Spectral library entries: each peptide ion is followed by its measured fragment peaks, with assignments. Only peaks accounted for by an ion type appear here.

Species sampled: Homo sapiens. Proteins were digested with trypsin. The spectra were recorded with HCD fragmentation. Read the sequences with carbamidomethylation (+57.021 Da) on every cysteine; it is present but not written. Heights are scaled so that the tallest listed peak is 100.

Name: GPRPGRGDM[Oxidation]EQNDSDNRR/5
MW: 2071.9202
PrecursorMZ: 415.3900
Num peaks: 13
175.119 7 y1
223.137 75 y3^2+
265.142 22 b8^3+
311.185 5 b3
324.167 55 y5^2+
381.679 36 y6^2+
397.210 100 b8^2+
430.189 18 y7-17^2+
438.701 90 y7^2+
470.728 54 b9^2+
494.218 35 y8-17^2+
502.732 6 y8^2+
535.253 24 b10^2+
Confidence: very likely